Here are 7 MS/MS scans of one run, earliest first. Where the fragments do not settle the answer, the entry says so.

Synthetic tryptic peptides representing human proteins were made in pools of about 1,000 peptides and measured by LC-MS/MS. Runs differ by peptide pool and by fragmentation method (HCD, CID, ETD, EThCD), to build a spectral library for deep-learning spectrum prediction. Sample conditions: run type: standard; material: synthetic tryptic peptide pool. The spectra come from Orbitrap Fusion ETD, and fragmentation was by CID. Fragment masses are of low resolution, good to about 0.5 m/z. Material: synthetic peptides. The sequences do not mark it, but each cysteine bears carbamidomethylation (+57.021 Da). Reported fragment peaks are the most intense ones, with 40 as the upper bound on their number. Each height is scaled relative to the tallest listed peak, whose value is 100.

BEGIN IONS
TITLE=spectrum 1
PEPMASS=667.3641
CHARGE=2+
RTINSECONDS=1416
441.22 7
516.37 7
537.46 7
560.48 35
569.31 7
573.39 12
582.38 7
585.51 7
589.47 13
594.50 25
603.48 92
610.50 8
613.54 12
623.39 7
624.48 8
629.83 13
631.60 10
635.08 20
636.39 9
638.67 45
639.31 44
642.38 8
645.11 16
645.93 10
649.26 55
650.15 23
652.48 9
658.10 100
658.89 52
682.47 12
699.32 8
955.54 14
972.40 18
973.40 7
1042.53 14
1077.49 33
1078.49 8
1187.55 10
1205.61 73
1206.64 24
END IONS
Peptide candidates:
* KKPSGALGSES[Dehydrated]YK	0.65
* KKPSGALGS[Dehydrated]ESYK	0.05
* KKPSGALGSE[Dehydrated]SYK	0.05
Interpreted peaks for the leading candidate: precursor-H2O++ (658.10), y12++ (603.48), y12 (1205.61), y11 (1077.49), b12++ or y12-H2O++ (594.50), y12 13C (1206.64), b10 (955.54), b7 (682.47), b12 (1187.55), y6 (652.48), y11 13C (1078.49), b6 (569.31), b4 (441.22)

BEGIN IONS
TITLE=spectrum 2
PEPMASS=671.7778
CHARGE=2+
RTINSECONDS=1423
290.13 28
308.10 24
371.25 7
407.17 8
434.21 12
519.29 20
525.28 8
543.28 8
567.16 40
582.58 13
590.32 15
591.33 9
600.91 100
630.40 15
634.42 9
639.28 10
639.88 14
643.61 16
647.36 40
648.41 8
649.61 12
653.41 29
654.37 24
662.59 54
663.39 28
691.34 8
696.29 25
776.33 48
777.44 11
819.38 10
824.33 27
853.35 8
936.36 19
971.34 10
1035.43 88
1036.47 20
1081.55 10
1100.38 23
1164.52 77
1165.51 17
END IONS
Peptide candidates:
* NKEFQECVEC	0.99
Interpreted peaks: b8 (1035.43), b9 (1164.52), precursor-H2O++ (662.59), b6 (776.33), b5 (647.36), y4 (567.16), y2-H2O (290.13), y6 (824.33), y5 (696.29), y2 (308.10), y8 (1100.38), b4 (519.29), b8 13C (1036.47), b7 (936.36), b9 13C (1165.51), b6 13C (777.44), y7 (971.34), y3 (407.17), b5 13C (648.41)

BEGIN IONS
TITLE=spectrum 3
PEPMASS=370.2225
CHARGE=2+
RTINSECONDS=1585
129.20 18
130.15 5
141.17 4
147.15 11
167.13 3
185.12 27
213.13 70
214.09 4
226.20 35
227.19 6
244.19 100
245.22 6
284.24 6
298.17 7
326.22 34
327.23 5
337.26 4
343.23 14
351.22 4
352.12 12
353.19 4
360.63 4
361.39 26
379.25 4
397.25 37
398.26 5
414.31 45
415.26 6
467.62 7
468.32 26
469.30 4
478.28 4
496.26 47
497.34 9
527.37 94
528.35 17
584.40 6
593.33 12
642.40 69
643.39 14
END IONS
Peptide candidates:
* PDIAVPK	0.99
Interpreted peaks: y2 (244.19), y5 (527.37), b2 (213.13), y6 (642.40), b5 (496.26), y4 (414.31), b4 (397.25), y2-H2O (226.20), b3 (326.22), a2 (185.12), a5 (468.32), precursor-H2O++ (361.39), y1-H2O (129.20), y5 13C (528.35), y3 (343.23), y6 13C (643.39), b6 (593.33), y1 (147.15), b5 13C (497.34), a3 (298.17), y4 13C (415.26), b4 13C (398.26), b4-H2O (379.25), b5-H2O (478.28)

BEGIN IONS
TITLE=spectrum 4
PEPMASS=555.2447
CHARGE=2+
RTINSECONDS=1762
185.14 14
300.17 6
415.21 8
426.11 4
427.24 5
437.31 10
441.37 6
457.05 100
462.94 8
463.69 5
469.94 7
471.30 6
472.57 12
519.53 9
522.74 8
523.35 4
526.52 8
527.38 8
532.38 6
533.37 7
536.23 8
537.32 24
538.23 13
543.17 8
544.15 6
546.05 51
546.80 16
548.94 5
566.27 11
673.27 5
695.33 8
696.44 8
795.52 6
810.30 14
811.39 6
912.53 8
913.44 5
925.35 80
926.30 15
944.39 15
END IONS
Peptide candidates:
* AIDDEEDRF	0.99
Interpreted peaks: y7 (925.35), precursor-H2O++ (546.05), b8 (944.39), y7 13C (926.30), b2 (185.14), y6 (810.30), y4 (566.27), y3 (437.31), y5 (695.33), b4 (415.21), y6 13C (811.39), b3 (300.17), b6 (673.27)

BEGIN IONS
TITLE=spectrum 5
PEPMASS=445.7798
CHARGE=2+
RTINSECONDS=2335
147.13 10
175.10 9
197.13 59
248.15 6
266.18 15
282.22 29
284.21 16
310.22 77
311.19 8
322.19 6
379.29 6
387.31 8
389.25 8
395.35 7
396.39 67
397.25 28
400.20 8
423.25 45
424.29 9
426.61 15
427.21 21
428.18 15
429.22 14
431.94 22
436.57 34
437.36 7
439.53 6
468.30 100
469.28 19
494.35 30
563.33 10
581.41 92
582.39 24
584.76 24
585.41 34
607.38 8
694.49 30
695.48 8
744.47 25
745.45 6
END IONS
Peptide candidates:
* VPLLPSHK	0.99
Interpreted peaks: y4 (468.30), y5 (581.41), b3 (310.22), y7++ (396.39), b2 (197.13), b4 (423.25), precursor-H2O++ (436.57), y6 (694.49), a3 (282.22), b7 (744.47), y5 13C (582.39), y4 13C (469.28), y2 (284.21), y2-H2O (266.18), y5-H2O (563.33), y1 (147.13), b4 13C (424.29), y7-H2O++ (387.31), b6 (607.38), y6 13C (695.48), a4 (395.35), b7 13C (745.45)

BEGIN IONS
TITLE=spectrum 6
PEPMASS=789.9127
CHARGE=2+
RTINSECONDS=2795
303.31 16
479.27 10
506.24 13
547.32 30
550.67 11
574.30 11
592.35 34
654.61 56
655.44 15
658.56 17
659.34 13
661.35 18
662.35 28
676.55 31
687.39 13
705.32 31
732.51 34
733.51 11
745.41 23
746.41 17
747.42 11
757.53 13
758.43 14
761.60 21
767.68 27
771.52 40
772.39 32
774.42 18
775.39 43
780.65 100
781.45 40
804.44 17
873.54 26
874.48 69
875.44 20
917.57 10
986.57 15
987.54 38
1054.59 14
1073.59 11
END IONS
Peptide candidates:
* DFTDLIVIN[Deamidated]EDRK	0.98
Interpreted peaks: precursor-H2O++ (780.65), y7 (874.48), y6 (775.39), y8 (987.54), b5 (592.35), y12++ (732.51), b6 (705.32), y4 (547.32), y5 (662.35), y7 13C (875.44), b7 (804.44), y2 (303.31), y6-NH3 (758.43), b6-H2O (687.39), b5-H2O (574.30), b4 (479.27), b8 (917.57)

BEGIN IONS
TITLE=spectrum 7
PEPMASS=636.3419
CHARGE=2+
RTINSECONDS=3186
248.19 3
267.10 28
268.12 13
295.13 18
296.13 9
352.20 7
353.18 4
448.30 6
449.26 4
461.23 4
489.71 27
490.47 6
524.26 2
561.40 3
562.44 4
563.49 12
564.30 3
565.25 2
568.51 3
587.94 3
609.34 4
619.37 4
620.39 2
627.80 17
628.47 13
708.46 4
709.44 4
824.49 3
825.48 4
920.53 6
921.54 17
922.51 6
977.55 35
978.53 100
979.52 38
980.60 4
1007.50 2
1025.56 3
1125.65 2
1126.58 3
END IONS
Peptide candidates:
* FFGPDFITVTK	0.99
Interpreted peaks: y9 (977.55), a2 (267.10), y9++ (489.71), b2 (295.13), b3 (352.20), y4 (448.30), y8 (920.53), b4 (449.26), y6 (708.46), y5 (561.40), b7 (824.49), b5 (564.30), y2 (248.19), b10 (1125.65), b9-NH3 (1007.50)